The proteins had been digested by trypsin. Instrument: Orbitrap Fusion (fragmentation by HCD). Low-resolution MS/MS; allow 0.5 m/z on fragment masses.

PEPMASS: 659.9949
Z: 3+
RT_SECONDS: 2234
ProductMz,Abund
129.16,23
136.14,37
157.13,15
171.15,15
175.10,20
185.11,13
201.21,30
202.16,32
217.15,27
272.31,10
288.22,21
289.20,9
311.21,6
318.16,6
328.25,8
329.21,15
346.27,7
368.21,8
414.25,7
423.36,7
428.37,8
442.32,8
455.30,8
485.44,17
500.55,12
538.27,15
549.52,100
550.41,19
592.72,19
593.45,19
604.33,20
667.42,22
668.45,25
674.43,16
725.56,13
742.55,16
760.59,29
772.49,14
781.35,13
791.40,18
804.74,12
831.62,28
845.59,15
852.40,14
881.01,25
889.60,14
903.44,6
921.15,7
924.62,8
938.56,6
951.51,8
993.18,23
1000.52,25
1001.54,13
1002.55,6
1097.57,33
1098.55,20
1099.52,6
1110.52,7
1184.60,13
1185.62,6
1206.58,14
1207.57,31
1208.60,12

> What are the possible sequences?
#1 SNSGLATYSPPMGPVSERK (very strong)

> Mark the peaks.
772.49 y7, 903.44 y8, 1000.52 y9, 1097.57 y10, 549.52 y10^2, 1184.60 y11, 592.72 y11^2, 674.43 y12^2, 760.59 y14^2, 845.59 y16^2, 202.16 b2, 346.27 b4, 538.27 b11^2, 1206.58 b12, 129.16 y1-18, 414.25 y3-18, 185.11 b2-17, 318.16 a4, 136.14 Y immonium, 1001.54 y9 M+1, 1098.55 y10 M+1, 1185.62 y11 M+1

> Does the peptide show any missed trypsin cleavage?
Missed sites: 1, after R18.

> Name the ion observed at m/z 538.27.
m/z 538.27 is labelled b11^2, which refers to the first 11 residues (SNSGLATYSPP), charge 2+.

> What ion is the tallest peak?
m/z 549.52, ion y10^2, the last 10 residues (PPMGPVSERK), charge 2+.